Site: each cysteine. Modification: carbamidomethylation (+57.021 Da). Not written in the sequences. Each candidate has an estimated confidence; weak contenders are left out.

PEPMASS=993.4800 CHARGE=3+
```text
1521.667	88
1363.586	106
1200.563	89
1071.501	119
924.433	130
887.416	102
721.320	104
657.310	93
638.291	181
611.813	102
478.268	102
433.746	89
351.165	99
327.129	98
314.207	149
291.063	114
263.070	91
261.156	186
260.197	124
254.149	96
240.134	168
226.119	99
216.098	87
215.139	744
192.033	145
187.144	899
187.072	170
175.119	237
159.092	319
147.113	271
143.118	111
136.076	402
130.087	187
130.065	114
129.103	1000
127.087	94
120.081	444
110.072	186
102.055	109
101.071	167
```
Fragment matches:
147.113 → y1
260.197 → y2
478.268 → y4
924.433 → y8
1071.501 → y9
1521.667 → y13
215.139 → b2
314.207 → b3
129.103 → y1-H2O
130.087 → y1-NH3
187.144 → a2
101.071 → imm. Q
102.055 → imm. E
120.081 → imm. F
136.076 → imm. Y
159.092 → imm. W
Sequences that fit:
1. TLVWSEKEQVEKSAYEFSETESMLK [90%]
PTMs: none
Theoretical neutral mass: 2977.4267 Da
Mass error: -2.9 ppm
Explained intensity: 64%
Bond coverage: 8 of 24
Source protein: Leukotriene A-4 hydrolase (LTA4H, P09960)
Order taken from the database: T1-L2, W4-K12, S13-E16, S18-E21, S22-M23

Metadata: Source species: Homo sapiens. enzyme=trypsin. Fragmented by HCD.